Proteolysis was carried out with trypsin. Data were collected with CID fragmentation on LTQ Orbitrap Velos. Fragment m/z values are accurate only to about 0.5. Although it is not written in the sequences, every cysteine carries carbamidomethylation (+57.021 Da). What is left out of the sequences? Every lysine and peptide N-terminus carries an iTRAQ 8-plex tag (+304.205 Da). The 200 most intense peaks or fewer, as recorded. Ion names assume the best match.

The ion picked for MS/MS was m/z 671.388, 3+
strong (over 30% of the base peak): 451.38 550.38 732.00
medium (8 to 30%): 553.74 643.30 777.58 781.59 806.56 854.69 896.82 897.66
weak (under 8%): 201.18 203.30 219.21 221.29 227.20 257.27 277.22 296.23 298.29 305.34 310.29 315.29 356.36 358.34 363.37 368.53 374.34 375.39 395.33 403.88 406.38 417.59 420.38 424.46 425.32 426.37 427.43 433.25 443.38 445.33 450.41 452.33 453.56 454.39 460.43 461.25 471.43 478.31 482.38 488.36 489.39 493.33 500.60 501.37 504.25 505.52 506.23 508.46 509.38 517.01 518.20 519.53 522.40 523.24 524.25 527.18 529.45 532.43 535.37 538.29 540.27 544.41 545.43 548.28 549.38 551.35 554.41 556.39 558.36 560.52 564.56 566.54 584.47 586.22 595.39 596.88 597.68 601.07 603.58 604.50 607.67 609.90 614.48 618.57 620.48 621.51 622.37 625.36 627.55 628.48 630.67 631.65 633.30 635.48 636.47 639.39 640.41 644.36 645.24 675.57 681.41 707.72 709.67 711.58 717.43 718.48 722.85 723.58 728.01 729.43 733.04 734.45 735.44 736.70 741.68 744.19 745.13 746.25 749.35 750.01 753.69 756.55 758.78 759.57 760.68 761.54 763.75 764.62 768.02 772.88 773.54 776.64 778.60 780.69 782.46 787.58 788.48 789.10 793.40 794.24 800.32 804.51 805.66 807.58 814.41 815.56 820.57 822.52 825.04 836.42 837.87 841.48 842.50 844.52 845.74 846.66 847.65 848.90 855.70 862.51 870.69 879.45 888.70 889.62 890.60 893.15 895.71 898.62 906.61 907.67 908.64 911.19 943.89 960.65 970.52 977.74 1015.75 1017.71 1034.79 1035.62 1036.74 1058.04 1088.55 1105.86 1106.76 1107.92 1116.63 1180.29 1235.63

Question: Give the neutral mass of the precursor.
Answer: 2011.142 Da = 3 × (m/z − 1.00728).

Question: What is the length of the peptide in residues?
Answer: 13 residues in total.

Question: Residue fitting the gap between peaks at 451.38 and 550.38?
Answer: Spacing 99.00 -> valine (V), residue mass 99.07.

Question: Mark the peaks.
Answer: y(1) at 451.38, y(2) at 550.38, y(4) at 777.58, y(5) at 906.61, y(9)^2 at 639.39, b(3) at 622.37, b(4) at 735.44, b(5) at 806.56, b(6) at 907.67, b(7) at 1035.62, b(9)^2 at 618.57, b(10)^2 at 675.57, b(11)^2 at 732.00, b(12)^2 at 781.59, y(7)-H2O^2 at 544.41, b(7)-H2O^2 at 509.38, b(8)^2 or y(7)^2 at 553.74, y(1) M+1 at 452.33, y(2) M+1 at 551.35, y(4) M+1 at 778.60, b(5) M+1 at 807.58, b(6) M+1 at 908.64, b(7) M+1 at 1036.74

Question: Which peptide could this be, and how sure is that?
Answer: TESIATQAENLVK (confidence 99%)

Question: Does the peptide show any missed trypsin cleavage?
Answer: No missed cleavages.

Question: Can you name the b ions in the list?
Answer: b3, b4, b5, b6, b7, b9, b10, b11 and b12.

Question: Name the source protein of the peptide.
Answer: Spectrin repeat containing nuclear envelope protein 1 (Syne1, A0ABK0LEP2, Rattus norvegicus), residues 1377 to 1389; the same sequence is also encoded elsewhere (other genes: 2).